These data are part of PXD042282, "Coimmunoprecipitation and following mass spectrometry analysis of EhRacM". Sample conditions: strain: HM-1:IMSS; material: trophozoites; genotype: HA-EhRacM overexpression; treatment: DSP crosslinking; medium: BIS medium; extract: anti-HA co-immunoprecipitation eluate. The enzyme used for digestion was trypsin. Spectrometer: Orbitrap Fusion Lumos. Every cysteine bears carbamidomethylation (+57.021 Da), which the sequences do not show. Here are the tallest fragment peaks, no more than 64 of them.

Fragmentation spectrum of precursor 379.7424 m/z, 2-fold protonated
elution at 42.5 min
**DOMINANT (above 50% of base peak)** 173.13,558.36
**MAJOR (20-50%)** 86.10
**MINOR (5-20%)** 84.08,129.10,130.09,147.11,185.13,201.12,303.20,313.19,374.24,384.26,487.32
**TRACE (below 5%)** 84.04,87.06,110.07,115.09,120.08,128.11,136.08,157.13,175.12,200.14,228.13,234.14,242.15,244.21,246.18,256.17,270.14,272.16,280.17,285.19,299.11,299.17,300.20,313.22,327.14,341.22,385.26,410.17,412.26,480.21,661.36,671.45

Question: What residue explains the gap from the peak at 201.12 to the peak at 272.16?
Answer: With a residue mass of 71.04, alanine (A) matches the gap of 71.04.

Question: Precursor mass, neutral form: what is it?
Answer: In daltons, 757.470, from (m/z − 1.00728) × 2.

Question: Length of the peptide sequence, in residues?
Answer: Its length is 8 residues.

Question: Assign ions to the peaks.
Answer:
* 147.11 = y(1)
* 246.18 = y(2)
* 303.20 = y(3)
* 374.24 = y(4)
* 487.32 = y(5)
* 558.36 = y(6)
* 671.45 = y(7)
* 201.12 = b(2)
* 272.16 = b(3)
* 129.10 = y(1)-H2O
* 130.09 = y(1)-NH3
* 285.19 = y(3)-H2O
* 173.13 = a(2)
* 157.13 = int. IA-CO
* 185.13 = int. IA
* 228.13 = int. AGV
* 242.15 = int. LAG
* 256.17 = int. ALA
* 313.19 = int. ALAG
* 341.22 = int. LAGV
* 84.08 = imm(K-NH3)
* 86.10 = imm(L/I)

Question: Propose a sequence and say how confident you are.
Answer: SIALAGVK
Chance of being right: 99%

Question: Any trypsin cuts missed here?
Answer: No missed sites.